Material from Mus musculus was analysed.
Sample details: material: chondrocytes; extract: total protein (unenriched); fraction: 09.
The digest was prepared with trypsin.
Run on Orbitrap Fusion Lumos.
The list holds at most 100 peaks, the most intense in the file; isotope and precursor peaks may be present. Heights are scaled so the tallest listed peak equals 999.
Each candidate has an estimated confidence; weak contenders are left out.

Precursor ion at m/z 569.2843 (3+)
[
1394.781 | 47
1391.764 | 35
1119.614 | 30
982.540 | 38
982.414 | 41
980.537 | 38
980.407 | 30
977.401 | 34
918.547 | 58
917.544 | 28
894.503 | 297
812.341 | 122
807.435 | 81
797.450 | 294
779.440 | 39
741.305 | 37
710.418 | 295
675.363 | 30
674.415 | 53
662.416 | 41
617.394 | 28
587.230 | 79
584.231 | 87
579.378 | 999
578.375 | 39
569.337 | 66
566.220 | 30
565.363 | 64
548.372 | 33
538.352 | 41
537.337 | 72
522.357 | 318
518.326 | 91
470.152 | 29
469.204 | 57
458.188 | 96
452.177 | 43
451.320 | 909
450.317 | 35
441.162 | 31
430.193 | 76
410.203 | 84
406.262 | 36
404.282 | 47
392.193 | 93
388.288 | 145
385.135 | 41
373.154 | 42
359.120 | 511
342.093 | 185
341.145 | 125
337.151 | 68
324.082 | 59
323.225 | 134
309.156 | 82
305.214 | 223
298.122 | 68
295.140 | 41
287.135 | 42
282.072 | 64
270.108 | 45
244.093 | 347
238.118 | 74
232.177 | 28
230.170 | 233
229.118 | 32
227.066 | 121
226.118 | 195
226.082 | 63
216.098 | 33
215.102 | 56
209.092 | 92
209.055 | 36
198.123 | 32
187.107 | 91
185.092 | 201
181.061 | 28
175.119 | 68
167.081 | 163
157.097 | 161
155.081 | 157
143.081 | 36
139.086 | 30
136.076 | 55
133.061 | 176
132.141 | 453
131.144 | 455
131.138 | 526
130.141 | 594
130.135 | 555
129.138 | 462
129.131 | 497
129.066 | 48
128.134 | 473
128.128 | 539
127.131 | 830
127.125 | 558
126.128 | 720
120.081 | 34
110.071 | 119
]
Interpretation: DQDVEPGAPSMGAK(+304.21) (firm, 99%)
Mods: a TMTpro tag on K14
Formula: C65[13C]7H117N17[15N]2O26S
Calculated monoisotopic mass: 1704.8313 Da
Matched intensity: 79%
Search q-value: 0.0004
From protein: Bifunctional glutamate/proline--tRNA ligase (Eprs1, Q8CGC7)
Protein's organism: Mus musculus
Measured neutral mass: 1704.831 Da
Fragment matches:
451.32,y(1)
522.36,y(2)
579.38,y(3)
710.42,y(4)
797.45,y(5)
894.50,y(6)
1119.61,y(9)
244.09,b(2)
359.12,b(3)
458.19,b(4)
587.23,b(5)
741.31,b(7)
812.34,b(8)
779.44,y(5)-H2O
226.08,b(2)-H2O
227.07,b(2)-NH3
342.09,b(3)-NH3
441.16,b(4)-NH3
216.10,a(2)
430.19,a(4)
129.07,int GA
155.08,int PG
157.10,int PS-CO
167.08,int PS-H2O
185.09,int PS
187.11,int DV-CO
215.10,int DV
226.12,int PGA
229.12,int VE
373.15,int PSMG
410.20,int PGAPS
305.21,intact tag
126.13,reporter
127.13,reporter
127.13,reporter
128.13,reporter
128.13,reporter
129.13,reporter
129.14,reporter
130.14,reporter
130.14,reporter
131.14,reporter
131.14,reporter
132.14,reporter